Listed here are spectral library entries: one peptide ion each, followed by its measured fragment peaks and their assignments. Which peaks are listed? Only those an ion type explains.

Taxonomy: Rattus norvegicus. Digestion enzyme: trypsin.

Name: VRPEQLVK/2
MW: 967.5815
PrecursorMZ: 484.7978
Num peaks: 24
101.071 18 imm Q
129.102 63 y1-H2O
130.086 59 y1-NH3
147.113 74 y1
199.108 4 PE-CO internal
227.102 6 PE internal
228.170 4 y2-H2O
239.150 39 b2-NH3
246.181 14 y2
256.176 20 b2
305.669 23 b5++
355.160 16 PEQ internal
362.210 7 b6++
454.276 5 a4
468.244 6 PEQL internal
482.272 31 b4
582.335 12 a5
593.303 4 b5-NH3
610.330 100 b5
695.419 58 a6
713.418 9 y6
723.414 65 b6
794.487 28 a7
822.481 16 b7
Conf.: secure, 98%

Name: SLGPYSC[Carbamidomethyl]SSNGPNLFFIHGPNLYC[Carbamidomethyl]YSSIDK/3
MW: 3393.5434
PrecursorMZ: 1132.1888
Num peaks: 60
110.071 60 imm H
120.081 38 imm F
127.087 71 GP-CO internal
129.102 28 y1-H2O
130.086 22 y1-NH3
133.043 20 imm C(cam)
136.076 71 imm Y
147.113 34 y1
155.081 100 GP internal
173.128 81 a2
195.087 12 HG internal
201.123 31 b2
212.103 21 PN internal
220.075 5 SC[Carbamidomethyl]-CO internal
223.108 13 YS-CO internal
233.128 77 PY-CO internal
244.129 10 y2-H2O
245.113 5 y2-NH3
248.070 21 SC[Carbamidomethyl] internal
251.102 7 YS internal
258.144 14 b3
261.123 27 PY internal
262.139 61 y2
269.124 10 NGP internal
296.106 11 YC[Carbamidomethyl]-CO internal
318.144 28 GPY internal
324.100 12 YC[Carbamidomethyl] internal
325.187 16 PNL internal
330.144 16 PYS-H2O internal
337.186 3 b4-H2O
348.155 24 PYS internal
375.223 21 y3
382.208 12 GPNL internal
393.122 7 YSC[Carbamidomethyl]-H2O internal
405.176 19 GPYS internal
411.132 8 YSC[Carbamidomethyl] internal
462.256 28 y4
472.255 11 PNLF internal
490.265 8 a5
500.250 11 b5-H2O
508.185 6 PYSC[Carbamidomethyl] internal
518.259 7 b5
549.287 26 y5
566.249 5 y9-NH3++
587.280 6 b6-H2O
712.349 21 y6
777.355 12 y13++
872.380 20 y7
1035.438 15 y8
1148.523 5 y9
1171.559 5 y20++
1315.620 5 y23++
1359.625 19 y11
1395.627 8 y24++
1416.643 45 y12
1553.706 31 y13
1666.774 8 y14
1813.850 5 y15
1814.857 10 y15 isotope
1960.904 5 y16
Conf.: secure, 99%